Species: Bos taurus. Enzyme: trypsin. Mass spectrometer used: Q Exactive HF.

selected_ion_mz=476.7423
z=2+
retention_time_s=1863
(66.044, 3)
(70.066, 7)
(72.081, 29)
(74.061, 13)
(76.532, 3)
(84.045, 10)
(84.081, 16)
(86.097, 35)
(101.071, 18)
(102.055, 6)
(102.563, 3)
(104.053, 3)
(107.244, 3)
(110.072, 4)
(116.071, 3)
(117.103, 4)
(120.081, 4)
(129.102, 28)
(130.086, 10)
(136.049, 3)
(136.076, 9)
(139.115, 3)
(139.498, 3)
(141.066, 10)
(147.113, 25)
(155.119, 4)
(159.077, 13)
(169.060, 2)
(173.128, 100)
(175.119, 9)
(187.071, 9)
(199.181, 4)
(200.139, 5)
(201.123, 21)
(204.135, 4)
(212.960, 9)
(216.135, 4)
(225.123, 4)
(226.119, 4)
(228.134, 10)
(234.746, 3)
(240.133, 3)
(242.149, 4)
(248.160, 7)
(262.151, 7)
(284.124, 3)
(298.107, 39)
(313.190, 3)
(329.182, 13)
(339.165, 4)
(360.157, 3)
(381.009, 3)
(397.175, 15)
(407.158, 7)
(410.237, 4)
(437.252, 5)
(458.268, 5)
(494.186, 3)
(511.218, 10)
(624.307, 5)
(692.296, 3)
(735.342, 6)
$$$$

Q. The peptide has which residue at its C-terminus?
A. Lysine (K)

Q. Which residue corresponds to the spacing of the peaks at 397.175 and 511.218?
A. Taking the difference yields 114.043, in agreement with asparagine (N), residue mass 114.043.

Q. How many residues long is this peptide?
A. Its length is 8 residues.

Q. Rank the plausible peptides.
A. TVQLNVC(+47.98)K
Certainty: fairly high, 90%

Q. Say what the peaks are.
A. 72.081 (Imm-V), 74.061 (a1), 84.045 (Imm-Q-NH3), 84.081 (Imm-K-NH3), 86.097 (Imm-L/I), 101.071 (Imm-Q), 129.102 (y1-H2O), 130.086 (y1-NH3), 147.113 (y1), 173.128 (a2), 200.139 (int. VQ-CO), 201.123 (b2), 228.134 (int. VQ), 242.149 (int. QL), 298.107 (y2), 329.182 (b3), 397.175 (y3), 511.218 (y4), 624.307 (y5)

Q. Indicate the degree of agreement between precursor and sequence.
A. That is an error of +0.5 ppm, since the calculated m/z is 476.7420.